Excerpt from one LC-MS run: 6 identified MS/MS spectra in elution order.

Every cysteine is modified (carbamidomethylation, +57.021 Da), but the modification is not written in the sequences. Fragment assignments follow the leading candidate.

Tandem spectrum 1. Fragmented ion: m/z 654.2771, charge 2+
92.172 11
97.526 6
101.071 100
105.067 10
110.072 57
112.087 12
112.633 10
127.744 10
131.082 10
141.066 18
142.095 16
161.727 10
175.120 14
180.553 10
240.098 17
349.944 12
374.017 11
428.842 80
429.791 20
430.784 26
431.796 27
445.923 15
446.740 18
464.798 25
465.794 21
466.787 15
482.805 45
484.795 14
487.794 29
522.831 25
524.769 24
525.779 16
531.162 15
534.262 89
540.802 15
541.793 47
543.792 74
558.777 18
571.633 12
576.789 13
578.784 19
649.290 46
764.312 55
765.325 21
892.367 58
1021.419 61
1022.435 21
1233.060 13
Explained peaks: immonium Q (101.071) | y5 (534.262) | y9 (1021.419) | y8 (892.367) | y7 (764.312) | y6 (649.290) | b2-18 (141.066) | y1 (175.120) | immonium R-17 (112.087) | a2 (131.082)
Ranked matches:
#1 ASQEQDDSANSR | confident, 99%
Monoisotopic mass: 1306.5386 Da | Precursor mass error: +0.8 ppm | Matched intensity: 35% | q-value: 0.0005 | Residues whose order the peaks leave open: A1-Q3, S8-S11

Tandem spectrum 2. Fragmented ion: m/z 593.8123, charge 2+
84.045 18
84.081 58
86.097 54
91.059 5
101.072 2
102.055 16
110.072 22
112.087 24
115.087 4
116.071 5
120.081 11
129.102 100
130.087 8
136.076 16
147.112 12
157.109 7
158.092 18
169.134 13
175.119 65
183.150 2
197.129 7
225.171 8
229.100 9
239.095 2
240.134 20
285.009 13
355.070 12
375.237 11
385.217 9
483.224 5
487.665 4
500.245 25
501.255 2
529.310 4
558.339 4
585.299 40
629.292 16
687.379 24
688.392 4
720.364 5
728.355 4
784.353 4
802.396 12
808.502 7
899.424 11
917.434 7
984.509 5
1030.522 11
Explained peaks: y1 (175.119) | immonium L/I (86.097) | precursor-17(2+) (585.299) | b4 (500.245) | immonium R-17 (112.087) | y6 (687.379) | y1-17 (158.092) | immonium E-18 (84.045) | immonium E (102.055) | b5 (629.292) | y7 (802.396) | b8 (899.424) | y9 (1030.522) | b3 (385.217) | y1-18 (157.109) | y8 (917.434) | b4-17 (483.224) | y5 (558.339) | b6 (728.355)
Ranked matches:
#1 RLDDEVNGLR | confident, 99%
Monoisotopic mass: 1185.6102 Da | Precursor mass error: -0.1 ppm | Matched intensity: 50% | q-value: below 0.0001 | Residues whose order the peaks leave open: N7-G8

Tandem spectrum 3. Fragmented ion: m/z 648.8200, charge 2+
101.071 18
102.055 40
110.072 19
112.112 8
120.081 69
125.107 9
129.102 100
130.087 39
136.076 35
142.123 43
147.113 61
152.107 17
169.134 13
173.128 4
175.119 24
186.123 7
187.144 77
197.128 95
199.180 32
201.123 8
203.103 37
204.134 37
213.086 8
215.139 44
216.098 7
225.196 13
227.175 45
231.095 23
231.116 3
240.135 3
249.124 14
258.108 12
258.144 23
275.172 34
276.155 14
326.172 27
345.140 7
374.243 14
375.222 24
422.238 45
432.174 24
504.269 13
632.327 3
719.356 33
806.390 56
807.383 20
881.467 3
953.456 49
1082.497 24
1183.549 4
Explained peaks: y1-18 (129.102) | b2-18 (197.128) | a2 (187.144) | immonium F (120.081) | y1 (147.113) | y7 (806.390) | y8 (953.456) | b2 (215.139) | immonium E (102.055) | y1-17 (130.087) | y6 (719.356) | b3-18 (326.172) | internal-SSQE (432.174) | y9 (1082.497) | y3 (375.222) | y2-18 (258.144) | immonium Q (101.071) | y2 (276.155) | y4 (504.269) | internal-QE (258.108) | internal-SQE (345.140) | internal-SQ (216.098) | y10 (1183.549) | y5 (632.327)
Ranked matches:
#1 LTEFSSQEVEK | confident, 99%
Monoisotopic mass: 1295.6245 Da | Precursor mass error: +0.7 ppm | Matched intensity: 62% | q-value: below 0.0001 | Residues whose order the peaks leave open: none

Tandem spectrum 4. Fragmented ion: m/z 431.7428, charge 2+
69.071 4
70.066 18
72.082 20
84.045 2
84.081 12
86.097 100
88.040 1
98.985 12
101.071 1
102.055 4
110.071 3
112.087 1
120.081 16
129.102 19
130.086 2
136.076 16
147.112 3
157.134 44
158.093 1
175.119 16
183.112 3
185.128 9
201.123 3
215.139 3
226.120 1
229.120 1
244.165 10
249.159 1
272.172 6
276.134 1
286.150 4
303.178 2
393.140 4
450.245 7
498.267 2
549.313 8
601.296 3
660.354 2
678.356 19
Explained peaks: immonium L/I (86.097) | a2 (157.134) | immonium V (72.082) | y5 (678.356) | immonium F (120.081) | y1 (175.119) | b2 (185.128) | y4 (549.313) | y3 (450.245) | y2-17 (286.150) | immonium E (102.055) | internal-EV-28 (201.123) | immonium E-18 (84.045) | y2 (303.178) | immonium R-17 (112.087) | internal-FQ (276.134) | immonium Q (101.071) | y1-17 (158.093) | internal-EV (229.120)
Ranked matches:
#1 AIEVFQR | confident, 99%
Monoisotopic mass: 861.4709 Da | Precursor mass error: +0.2 ppm | Matched intensity: 68% | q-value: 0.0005 | Residues whose order the peaks leave open: A1-I2

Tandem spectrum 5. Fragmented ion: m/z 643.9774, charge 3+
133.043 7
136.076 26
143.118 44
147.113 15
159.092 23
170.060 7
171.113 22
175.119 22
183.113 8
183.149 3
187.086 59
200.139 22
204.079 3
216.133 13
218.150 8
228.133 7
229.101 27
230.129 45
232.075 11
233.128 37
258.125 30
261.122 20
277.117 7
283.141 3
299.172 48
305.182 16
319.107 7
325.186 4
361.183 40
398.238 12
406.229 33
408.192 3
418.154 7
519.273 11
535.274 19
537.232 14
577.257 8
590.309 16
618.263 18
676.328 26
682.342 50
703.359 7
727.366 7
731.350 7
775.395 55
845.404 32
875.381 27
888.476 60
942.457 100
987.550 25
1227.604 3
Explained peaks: y8 (942.457) | y6 (682.342) | a2 (230.129) | y4 (406.229) | y7 (845.404) | b2 (258.125) | b8 (875.381) | immonium Y (136.076) | immonium W (159.092) | y2-18 (200.139) | y5 (535.274) | y3 (305.182) | y1 (147.113) | internal-PYFE (537.232) | y9-18(2+) (519.273) | y2 (218.150) | b3 (418.154) | immonium C(cam) (133.043) | internal-CAS (319.107) | internal-NIP (325.186) | internal-PYF (408.192)
Ranked matches:
#1 AWCASKGNIPYFETSAK | confident, 98%
Monoisotopic mass: 1928.9091 Da | Precursor mass error: +0.7 ppm | Matched intensity: 44% | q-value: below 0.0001 | Residues whose order the peaks leave open: A1-W2, A4-N8
Another precursor seems to contribute: GIQVIVVTDGER (2+), giving b2 (171.113) | y1 (175.119) | b3 (299.172) | y3 (361.183) | b4 (398.238) | y5 (577.257) | y6 (676.328) | y7 (775.395) | y8 (888.476) | y9 (987.550)

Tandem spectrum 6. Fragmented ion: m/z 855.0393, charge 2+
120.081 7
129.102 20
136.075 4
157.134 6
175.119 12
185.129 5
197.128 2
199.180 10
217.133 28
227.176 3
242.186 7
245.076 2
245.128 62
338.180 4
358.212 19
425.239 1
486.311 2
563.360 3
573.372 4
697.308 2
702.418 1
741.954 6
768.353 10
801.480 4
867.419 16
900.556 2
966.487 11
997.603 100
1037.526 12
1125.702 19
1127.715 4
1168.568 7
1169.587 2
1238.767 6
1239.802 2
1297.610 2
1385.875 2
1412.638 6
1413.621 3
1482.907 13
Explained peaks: y9 (997.603) | internal-PF (245.128) | internal-PF-28 (217.133) | y10 (1125.702) | internal-IPF (358.212) | y13 (1482.907) | y1 (175.119) | a2 (199.180) | internal-IK (242.186) | immonium F (120.081) | y11 (1238.767) | internal-AI-28 (157.134) | y13(2+) (741.954) | internal-AI (185.129) | y5 (573.372) | y7 (801.480) | y10(2+) (563.360) | b2 (227.176) | y12 (1385.875) | internal-PFIK (486.311) | internal-PV (197.128) | y8 (900.556) | internal-PVVE (425.239) | y6 (702.418)
Ranked matches:
#1 IIPFIKPVVEITAIR | confident, 99%
Monoisotopic mass: 1708.0651 Da | Precursor mass error: -0.6 ppm | Matched intensity: 75% | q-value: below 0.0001 | Residues whose order the peaks leave open: I11-I14

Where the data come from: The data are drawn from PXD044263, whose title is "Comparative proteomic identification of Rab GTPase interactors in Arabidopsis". The sample analysed here came from Arabidopsis thaliana. Sample details: strain: Col-0; material: roots; treatment: naphthyl acetic acid; dose: 5 µM; time: 3 days after treatment (17 days growth); medium: 0.3x Murashige and Skoog, 1% sucrose, liquid; extract: anti-GFP co-immunoprecipitation of crosslinked microsomes. Proteins were cut into peptides with trypsin. What were the spectra measured on? Q Exactive.